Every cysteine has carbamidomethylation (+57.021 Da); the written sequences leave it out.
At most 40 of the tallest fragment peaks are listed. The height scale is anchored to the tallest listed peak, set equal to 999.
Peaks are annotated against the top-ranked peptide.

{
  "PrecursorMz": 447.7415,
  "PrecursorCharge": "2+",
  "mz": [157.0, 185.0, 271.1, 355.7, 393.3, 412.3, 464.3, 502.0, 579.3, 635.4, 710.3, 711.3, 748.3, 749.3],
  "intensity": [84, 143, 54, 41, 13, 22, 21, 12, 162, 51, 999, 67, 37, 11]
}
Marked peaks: 393.3 = y3 | 464.3 = y4 | 579.3 = y5 | 710.3 = y6 | 355.7 = y6(2+) | 412.3 = y7(2+) | 185.0 = b2 | 748.3 = b7 | 157.0 = a2 | 711.3 = y6+i | 749.3 = b7+i
ID: ALMDAFVK
ID confidence: 0.99
Close rivals: nothing close
Modified residues: none
Monoisotopic mass: 893.4681 Da
Mass error: +0.4 ppm
Share of listed intensity explained: 93%
Bonds covered: 6 of 7
Protein: Arginine repressor (argR, P17893)
Location: 79-86
Organism: Bacillus subtilis
Neutral mass: 893.468 Da

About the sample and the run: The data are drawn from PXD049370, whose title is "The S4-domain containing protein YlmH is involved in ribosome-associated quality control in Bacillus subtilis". The sample material stems from Bacillus subtilis subsp. subtilis str. 168. The study looks for new ribosome rescue factors in Bacillus subtilis and identifies YlmH as a ribosome-associated quality control factor. Proteomics of anti-FLAG pull-downs (YlmH-FLAG, other tagged proteins and an untagged control) confirmed that YlmH co-purifies with 50S ribosomal subunit proteins. The sample: strain: 168; material: cells; medium: LB; extract: anti-FLAG affinity pull-down, in-gel tryptic digest. The digest was prepared with trypsin. Analysis was carried out on Q Exactive Plus. Fragment masses are of low resolution, good to about 0.5 m/z.